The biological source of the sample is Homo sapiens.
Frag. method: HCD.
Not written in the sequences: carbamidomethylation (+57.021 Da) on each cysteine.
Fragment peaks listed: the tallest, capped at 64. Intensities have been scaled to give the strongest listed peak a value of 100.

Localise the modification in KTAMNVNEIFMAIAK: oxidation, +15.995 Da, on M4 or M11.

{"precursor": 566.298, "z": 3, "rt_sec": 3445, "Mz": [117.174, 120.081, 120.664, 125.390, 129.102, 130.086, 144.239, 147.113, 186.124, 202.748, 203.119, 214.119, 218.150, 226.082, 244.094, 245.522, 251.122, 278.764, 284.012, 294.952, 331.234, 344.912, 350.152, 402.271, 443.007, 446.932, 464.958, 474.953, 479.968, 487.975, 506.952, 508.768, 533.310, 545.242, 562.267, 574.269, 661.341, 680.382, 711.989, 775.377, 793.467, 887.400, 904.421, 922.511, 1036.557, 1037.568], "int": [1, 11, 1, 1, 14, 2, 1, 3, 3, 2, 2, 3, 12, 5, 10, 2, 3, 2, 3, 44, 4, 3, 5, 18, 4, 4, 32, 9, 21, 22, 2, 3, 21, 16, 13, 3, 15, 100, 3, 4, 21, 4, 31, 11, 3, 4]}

Localization to M4 is in line with y6 at 680.382, y7 at 793.467 and b8 at 904.421; localization to M11 is not. M4 is the modified position, so the peptide reads KTAM(ox)NVNEIFMAIAK.

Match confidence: 99%
Assigned peaks:
680.382 y6
904.421 b8
793.467 y7
533.310 y5
402.271 y4
545.242 b5-NH3
661.341 b6
129.102 y1-H2O
562.267 b5
218.150 y2
922.511 y8
120.081 immonium F
244.094 int. NE
226.082 int. NE-H2O
350.152 int. FMA
887.400 b8-NH3
331.234 y3
1037.568 y9 M+1
775.377 b7
1036.557 y9
574.269 b10-NH3++
214.119 int. NV
147.113 y1
186.124 int. NV-CO
130.086 y1-NH3